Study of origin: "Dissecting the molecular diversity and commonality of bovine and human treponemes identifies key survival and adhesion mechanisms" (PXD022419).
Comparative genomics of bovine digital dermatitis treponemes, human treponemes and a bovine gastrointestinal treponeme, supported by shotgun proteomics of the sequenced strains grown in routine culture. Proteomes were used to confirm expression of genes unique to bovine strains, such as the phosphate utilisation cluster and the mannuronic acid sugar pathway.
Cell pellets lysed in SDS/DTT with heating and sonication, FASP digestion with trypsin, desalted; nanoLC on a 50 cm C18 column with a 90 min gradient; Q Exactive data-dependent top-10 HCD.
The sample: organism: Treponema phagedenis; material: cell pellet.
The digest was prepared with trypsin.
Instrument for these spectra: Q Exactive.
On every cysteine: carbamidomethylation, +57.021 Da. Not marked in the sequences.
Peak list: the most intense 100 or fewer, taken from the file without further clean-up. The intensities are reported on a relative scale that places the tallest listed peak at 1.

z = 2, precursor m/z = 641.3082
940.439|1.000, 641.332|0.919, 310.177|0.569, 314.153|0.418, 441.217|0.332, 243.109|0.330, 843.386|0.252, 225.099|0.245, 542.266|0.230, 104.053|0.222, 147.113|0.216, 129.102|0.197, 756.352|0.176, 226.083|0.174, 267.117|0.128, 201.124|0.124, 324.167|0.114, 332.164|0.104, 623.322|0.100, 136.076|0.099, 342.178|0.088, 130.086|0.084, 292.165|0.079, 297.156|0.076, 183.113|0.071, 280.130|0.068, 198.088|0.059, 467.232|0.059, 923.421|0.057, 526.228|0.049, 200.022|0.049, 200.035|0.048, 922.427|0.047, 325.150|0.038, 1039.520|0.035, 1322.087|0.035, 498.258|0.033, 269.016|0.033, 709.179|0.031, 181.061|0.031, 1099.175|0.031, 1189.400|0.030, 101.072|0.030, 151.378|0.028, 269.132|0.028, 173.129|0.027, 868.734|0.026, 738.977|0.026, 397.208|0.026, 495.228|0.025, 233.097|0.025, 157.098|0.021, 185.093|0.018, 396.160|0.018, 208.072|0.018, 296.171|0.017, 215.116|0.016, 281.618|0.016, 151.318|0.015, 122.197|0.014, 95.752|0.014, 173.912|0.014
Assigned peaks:
mz,ion
101.072,a_1
129.102,y_1-18
130.086,y_1-17
136.076,immonium Y
147.113,y_1
157.098,int(PS-28)
185.093,int(PS)
215.116,a_2
225.099,b_2-18
226.083,b_2-17
243.109,b_2
292.165,y_2-18
310.177,y_2
324.167,b_3-18
325.150,b_3-17
342.178,b_3
397.208,y_3
498.258,y_4
756.352,y_7
843.386,y_8
922.427,y_9-18
923.421,y_9-17
940.439,y_9
Shortlist: {"QNVPSSGNTSYK": "near certain, 99%"}
Theoretical neutral mass: 1280.5997 Da
Share of listed intensity explained: 52%
Backbone bonds with an ion: 8 of 11
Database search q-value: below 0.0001
Measured neutral mass: 1280.602 Da